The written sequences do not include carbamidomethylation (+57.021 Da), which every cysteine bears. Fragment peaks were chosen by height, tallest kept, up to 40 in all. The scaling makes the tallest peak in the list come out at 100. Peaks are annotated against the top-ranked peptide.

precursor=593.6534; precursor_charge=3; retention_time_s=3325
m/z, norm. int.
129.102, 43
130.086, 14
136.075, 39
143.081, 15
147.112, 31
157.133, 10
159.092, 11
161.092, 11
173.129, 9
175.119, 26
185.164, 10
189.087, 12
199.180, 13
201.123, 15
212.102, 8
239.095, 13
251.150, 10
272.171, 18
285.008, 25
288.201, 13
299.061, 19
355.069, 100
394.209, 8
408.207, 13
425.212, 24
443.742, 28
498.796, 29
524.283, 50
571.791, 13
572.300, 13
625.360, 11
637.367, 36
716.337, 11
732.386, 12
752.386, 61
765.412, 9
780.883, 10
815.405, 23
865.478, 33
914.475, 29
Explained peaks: Imm-Y 136.075 | a2 161.092 | y1 175.119 | b2 189.087 | b7++ 408.207 | y3 425.212 | y4 524.283 | b10++ 571.791 | y5 637.367 | b6 716.337 | b7 815.405 | y7 865.478 | b8 914.475
First choice: STFHKDVVIDIVSYR
Est. probability: 99%
PTMs: none; Calculated mass: 1777.9363 Da; Mass error: +1.2 ppm; Explained intensity: 36%; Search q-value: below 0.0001; Stretches of unproven order: S1-T2, F3-D6, I9-D10, S13-Y14

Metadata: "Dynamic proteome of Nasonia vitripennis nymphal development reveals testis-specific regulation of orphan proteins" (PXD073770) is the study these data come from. Taxonomy: Nasonia vitripennis. Proteomic profiling of heads, legs and testes of Nasonia vitripennis males across four successive pupal stages (white, red-eyed white, bicolor, black nymph), with a focus on testis differentiation. Each tissue and stage was sampled as three independent pools of 64 wasps. Digestion of the proteins employed trypsin. Instrument of acquisition: Q Exactive HF.